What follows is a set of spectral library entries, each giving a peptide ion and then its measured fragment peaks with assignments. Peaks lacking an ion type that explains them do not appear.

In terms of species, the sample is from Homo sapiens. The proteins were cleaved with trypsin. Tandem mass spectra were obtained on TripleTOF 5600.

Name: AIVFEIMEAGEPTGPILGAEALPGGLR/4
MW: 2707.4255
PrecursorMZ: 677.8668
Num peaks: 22
86.095 33 L/I immonium
157.133 14 a2
185.127 22 b2
247.145 15 int VF
277.119 20 int FE
284.198 16 b3
390.206 11 int FEI
402.245 19 y4
466.269 18 int PTGPI
482.275 27 y5-NH3
499.295 100 y5
560.316 17 b5
579.353 13 int PTGPIL
612.379 28 y6
673.396 22 b6
683.437 17 y7
759.948 18 y16++
804.441 15 b7
812.469 25 y8
940.531 47 y10
1166.691 12 y12
1263.764 11 y13
How sure: near certain, 99%

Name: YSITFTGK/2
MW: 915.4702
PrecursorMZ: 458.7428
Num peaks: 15
84.081 11 K-NH3 immonium
86.097 26 L/I immonium
120.082 13 F immonium
129.101 12 y1-H2O
136.079 91 Y immonium
204.135 17 y2
223.109 59 a2
233.095 13 b2-H2O
251.102 49 b2
305.178 30 y3
452.243 16 y4
553.302 74 y5
666.384 74 y6
735.396 17 y7-H2O
753.414 100 y7
How sure: near certain, 99%

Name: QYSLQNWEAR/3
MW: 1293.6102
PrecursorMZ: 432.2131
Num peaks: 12
84.046 18 E-H2O immonium
86.099 21 L/I immonium
159.093 29 W immonium
175.121 43 y1
246.158 66 y2
375.200 100 y3
379.166 22 b3
474.237 22 b4-H2O
492.250 21 b4
561.287 62 y4
658.306 31 y5-NH3
675.330 40 y5
How sure: near certain, 99%

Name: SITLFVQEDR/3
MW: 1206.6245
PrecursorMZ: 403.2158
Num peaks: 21
173.126 13 a2
175.116 9 y1
187.142 29 int IT-CO
201.122 14 b2
215.137 13 int IT
265.125 7 y4-H2O++
284.156 7 b3-H2O
290.142 19 y2
302.166 15 b3
323.665 7 y5++
362.204 8 int TLF
397.250 20 b4-H2O
415.261 22 b4
419.193 43 y3
529.240 8 y4-H2O
530.215 37 y4-NH3
544.321 18 b5-H2O
547.255 100 y4
562.331 20 b5
646.307 19 y5
793.378 21 y6
How sure: near certain, 99%

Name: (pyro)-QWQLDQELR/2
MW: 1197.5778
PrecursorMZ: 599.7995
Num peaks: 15
84.047 24 a1
86.100 61 L/I immonium
101.073 19 Q immonium
175.121 27 y1
270.130 19 a2
280.110 22 b2-H2O
288.202 37 y2
298.122 54 b2
417.245 24 y3
426.181 65 b3
528.276 37 y4-NH3
545.312 49 y4
660.334 100 y5
773.412 80 y6
901.486 21 y7
How sure: near certain, 99%

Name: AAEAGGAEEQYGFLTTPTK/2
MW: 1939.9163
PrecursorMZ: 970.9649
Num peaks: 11
143.082 64 b2
248.163 40 y2
272.126 100 b3
368.161 59 int YGF
446.256 62 y4
457.209 41 b6
528.242 28 b7
547.307 59 y5
660.389 32 y6
1027.544 50 y9
1284.670 36 y11
How sure: near certain, 98%